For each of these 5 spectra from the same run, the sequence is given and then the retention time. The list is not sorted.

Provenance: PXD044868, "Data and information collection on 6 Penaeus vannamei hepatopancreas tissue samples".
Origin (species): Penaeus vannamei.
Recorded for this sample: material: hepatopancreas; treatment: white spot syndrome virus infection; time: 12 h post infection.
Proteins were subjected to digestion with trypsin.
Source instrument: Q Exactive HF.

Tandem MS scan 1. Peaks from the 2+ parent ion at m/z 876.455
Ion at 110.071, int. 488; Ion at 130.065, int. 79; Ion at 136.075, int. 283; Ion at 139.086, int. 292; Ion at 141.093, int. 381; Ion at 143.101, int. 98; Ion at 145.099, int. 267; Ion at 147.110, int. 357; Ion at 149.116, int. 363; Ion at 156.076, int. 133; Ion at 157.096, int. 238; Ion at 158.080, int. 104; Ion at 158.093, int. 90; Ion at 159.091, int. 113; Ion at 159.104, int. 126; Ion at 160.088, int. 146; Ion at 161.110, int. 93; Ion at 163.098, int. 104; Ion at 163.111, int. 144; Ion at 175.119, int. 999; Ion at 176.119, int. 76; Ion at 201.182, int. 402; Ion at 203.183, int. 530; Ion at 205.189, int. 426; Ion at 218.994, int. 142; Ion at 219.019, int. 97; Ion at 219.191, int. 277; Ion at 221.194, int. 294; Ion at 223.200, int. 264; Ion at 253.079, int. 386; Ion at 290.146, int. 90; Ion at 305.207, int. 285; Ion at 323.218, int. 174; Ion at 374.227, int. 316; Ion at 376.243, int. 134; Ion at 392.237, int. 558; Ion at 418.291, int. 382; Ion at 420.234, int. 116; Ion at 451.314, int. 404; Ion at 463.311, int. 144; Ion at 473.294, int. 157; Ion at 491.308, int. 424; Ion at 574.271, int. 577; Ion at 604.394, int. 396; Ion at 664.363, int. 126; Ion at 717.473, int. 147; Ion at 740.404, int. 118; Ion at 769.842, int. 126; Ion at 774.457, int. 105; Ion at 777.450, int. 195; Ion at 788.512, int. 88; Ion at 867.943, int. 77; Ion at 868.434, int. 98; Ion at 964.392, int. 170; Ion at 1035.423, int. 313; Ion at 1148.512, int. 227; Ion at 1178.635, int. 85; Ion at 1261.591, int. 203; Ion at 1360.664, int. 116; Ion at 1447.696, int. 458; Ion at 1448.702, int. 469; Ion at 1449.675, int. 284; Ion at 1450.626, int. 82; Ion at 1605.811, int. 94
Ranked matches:
1) [iTRAQ8plex]-SVILAGMSDFHDR - 99%
Fragment assignments: 175.119 is y1 +R, 290.146 is y2 +D, 574.271 is y4 +FH, 964.392 is y8, 1035.423 is y9 +A, 1148.512 is y10 +L, 1261.591 is y11 +I, 1360.664 is y12 +V, 491.308 is b2 +[iTRAQ8plex]-SV, 604.394 is b3 +I, 717.473 is b4 +L, 788.512 is b5 +A, 1178.635 is b9, 158.093 is y1-NH3, 473.294 is b2-H2O, 463.311 is a2, 867.943 is precursor-NH3^2, 110.071 is H immonium
Eluted at 45.1 min

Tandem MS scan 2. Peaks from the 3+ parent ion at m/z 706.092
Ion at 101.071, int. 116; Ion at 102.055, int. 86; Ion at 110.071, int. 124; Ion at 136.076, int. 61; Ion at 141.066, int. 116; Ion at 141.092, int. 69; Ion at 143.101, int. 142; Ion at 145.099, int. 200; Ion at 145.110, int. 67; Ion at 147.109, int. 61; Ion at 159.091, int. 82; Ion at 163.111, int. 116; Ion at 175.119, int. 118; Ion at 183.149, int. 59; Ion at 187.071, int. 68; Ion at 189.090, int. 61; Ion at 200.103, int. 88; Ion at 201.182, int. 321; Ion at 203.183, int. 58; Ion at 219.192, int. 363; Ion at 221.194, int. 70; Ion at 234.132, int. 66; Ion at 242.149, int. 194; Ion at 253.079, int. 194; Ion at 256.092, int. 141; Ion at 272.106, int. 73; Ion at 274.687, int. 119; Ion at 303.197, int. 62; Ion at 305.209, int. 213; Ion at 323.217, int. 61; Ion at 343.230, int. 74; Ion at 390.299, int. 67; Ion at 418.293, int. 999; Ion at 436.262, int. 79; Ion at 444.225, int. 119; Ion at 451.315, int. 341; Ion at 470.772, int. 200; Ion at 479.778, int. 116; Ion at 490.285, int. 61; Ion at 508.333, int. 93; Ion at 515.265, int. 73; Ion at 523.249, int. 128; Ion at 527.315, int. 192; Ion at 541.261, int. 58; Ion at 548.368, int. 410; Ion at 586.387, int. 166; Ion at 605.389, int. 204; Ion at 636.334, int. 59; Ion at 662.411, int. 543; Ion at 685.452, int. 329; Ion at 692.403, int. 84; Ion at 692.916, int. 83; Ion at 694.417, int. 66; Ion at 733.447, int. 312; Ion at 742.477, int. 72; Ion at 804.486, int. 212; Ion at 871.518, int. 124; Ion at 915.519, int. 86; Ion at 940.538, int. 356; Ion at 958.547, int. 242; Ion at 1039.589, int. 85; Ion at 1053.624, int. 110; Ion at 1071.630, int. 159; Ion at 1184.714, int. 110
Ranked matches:
1) [iTRAQ8plex]-LPAVGESILQAAGGPK[iTRAQ8plex] - 99%
Fragment assignments: 451.315 is y1 +K[iTRAQ8plex], 548.368 is y2 +P, 274.687 is y2^2, 605.389 is y3 +G, 303.197 is y3^2, 662.411 is y4 +G, 733.447 is y5 +A, 804.486 is y6 +A, 418.293 is b1 +[iTRAQ8plex]-L, 586.387 is b3 +PA, 685.452 is b4 +V, 742.477 is b5 +G, 871.518 is b6 +E, 958.547 is b7 +S, 1071.630 is b8 +I, 1184.714 is b9 +L, 915.519 is y7-NH3, 940.538 is b7-H2O, 1053.624 is b8-H2O, 390.299 is a1, 187.071 is int GE, 200.103 is int QA, 242.149 is int LQ, 541.261 is int PAVGES, 101.071 is Q immonium, 102.055 is E immonium, 305.209 is tag ion
Eluted at 53.7 min

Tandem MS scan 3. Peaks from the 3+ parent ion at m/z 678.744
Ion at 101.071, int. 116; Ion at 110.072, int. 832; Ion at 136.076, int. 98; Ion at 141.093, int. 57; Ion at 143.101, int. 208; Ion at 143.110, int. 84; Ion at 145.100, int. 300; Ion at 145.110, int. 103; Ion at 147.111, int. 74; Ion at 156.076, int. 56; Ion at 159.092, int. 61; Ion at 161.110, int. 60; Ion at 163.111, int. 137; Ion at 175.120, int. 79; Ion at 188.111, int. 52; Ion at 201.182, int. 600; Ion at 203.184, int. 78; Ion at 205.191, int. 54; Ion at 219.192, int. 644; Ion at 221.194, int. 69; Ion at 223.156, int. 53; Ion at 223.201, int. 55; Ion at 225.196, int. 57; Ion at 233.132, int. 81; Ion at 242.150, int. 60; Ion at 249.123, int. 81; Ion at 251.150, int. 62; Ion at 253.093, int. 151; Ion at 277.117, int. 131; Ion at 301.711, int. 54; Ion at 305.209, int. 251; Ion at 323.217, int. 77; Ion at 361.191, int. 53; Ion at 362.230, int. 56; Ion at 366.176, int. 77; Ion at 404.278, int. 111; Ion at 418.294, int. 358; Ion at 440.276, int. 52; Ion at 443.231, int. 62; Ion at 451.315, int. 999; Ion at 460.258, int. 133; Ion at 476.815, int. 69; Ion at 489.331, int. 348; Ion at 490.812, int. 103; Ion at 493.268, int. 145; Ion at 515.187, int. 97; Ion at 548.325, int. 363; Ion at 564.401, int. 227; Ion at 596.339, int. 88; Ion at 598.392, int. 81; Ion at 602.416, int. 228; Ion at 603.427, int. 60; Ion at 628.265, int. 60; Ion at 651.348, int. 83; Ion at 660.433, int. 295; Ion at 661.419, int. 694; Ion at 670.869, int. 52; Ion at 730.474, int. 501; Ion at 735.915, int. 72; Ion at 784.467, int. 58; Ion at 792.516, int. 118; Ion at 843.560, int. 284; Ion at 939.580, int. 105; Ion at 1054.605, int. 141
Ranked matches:
1) [iTRAQ8plex]-LALQLHDFDLIK[iTRAQ8plex] - 99%
Fragment assignments: 451.315 is y1 +K[iTRAQ8plex], 564.401 is y2 +I, 792.516 is y4 +DL, 939.580 is y5 +F, 1054.605 is y6 +D, 596.339 is y7^2 +H, 418.294 is b1 +[iTRAQ8plex]-L, 489.331 is b2 +A, 602.416 is b3 +L, 730.474 is b4 +Q, 843.560 is b5 +L, 490.812 is b6^2 +H, 548.325 is b7^2 +D, 735.915 is b10^2 +FDL, 223.156 is int LH-CO, 242.150 is int LQ, 251.150 is int LH, 253.093 is int HD, 366.176 is int LHD, 515.187 is int HDFD, 101.071 is Q immonium, 110.072 is H immonium, 305.209 is tag ion
Eluted at 52.9 min

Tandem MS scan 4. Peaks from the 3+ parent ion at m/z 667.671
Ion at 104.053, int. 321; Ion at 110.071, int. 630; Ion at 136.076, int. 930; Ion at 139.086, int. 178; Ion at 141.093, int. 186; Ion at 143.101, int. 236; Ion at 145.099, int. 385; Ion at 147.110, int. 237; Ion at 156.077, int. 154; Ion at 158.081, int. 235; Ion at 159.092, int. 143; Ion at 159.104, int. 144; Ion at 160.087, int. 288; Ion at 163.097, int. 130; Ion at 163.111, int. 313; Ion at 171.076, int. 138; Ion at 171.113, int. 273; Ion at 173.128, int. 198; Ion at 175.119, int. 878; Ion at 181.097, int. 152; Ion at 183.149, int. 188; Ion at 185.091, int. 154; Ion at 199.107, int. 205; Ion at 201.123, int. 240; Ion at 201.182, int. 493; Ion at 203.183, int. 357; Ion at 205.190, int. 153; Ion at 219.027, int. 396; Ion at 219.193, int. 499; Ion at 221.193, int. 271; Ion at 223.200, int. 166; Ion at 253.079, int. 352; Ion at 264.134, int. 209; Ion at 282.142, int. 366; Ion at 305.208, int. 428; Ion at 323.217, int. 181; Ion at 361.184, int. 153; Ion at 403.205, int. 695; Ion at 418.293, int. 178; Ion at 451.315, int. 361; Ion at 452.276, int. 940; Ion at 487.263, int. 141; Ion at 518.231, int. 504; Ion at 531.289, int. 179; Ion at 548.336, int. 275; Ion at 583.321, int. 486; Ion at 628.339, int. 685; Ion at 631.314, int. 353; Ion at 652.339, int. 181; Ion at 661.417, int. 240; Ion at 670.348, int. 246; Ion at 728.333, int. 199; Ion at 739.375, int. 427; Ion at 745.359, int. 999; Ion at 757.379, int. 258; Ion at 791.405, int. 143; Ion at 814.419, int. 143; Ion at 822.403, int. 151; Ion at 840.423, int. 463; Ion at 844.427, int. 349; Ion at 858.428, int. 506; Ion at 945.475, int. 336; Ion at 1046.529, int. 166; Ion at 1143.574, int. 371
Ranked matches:
1) [iTRAQ8plex]-FMSSTPTTVNLDNNR - 99%
Fragment assignments: 175.119 is y1 +R, 403.205 is y3 +NN, 518.231 is y4 +D, 631.314 is y5 +L, 745.359 is y6 +N, 844.427 is y7 +V, 945.475 is y8 +T, 1046.529 is y9 +T, 1143.574 is y10 +P, 452.276 is b1 +[iTRAQ8plex]-F, 583.321 is b2 +M, 670.348 is b3 +S, 757.379 is b4 +S, 858.428 is b5 +T, 728.333 is y6-NH3, 652.339 is b3-H2O, 739.375 is b4-H2O, 840.423 is b5-H2O, 171.113 is int TP-CO, 173.128 is int TV-CO, 181.097 is int TP-H2O, 199.107 is int TP, 201.123 is int TV, 104.053 is M immonium
Eluted at 40.2 min

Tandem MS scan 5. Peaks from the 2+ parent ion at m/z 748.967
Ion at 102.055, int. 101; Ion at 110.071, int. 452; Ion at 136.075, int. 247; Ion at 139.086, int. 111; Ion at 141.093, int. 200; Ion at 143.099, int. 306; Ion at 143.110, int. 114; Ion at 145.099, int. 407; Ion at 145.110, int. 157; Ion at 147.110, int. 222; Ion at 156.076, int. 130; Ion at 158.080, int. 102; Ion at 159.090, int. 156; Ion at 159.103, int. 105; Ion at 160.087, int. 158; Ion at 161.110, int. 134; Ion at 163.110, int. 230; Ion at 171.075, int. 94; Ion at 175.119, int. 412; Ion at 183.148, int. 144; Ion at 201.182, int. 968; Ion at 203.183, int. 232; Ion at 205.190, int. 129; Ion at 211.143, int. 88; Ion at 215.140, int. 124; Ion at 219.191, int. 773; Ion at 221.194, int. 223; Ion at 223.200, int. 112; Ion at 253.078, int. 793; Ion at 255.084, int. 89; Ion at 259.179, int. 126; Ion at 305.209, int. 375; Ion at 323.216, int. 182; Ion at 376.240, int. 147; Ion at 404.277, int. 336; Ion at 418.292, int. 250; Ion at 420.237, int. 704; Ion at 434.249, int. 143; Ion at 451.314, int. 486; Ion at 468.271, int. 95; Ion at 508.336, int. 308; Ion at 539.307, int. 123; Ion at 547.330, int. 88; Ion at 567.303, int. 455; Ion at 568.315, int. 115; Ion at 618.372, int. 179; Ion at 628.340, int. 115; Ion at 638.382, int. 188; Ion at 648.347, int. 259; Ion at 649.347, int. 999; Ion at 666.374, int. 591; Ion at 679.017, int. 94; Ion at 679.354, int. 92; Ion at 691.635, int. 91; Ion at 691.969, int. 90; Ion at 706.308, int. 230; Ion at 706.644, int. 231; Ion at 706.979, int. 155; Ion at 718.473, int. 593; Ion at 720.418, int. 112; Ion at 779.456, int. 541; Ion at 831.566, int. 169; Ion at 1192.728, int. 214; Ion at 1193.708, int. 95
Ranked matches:
1) [iTRAQ8plex]-DFVLPIGK[iTRAQ8plex] - 99%
Fragment assignments: 451.314 is y1 +K[iTRAQ8plex], 508.336 is y2 +G, 718.473 is y4 +PI, 420.237 is b1 +[iTRAQ8plex]-D, 567.303 is b2 +F, 666.374 is b3 +V, 779.456 is b4 +L, 539.307 is a2, 638.382 is a3, 305.209 is tag ion
Eluted at 46.1 min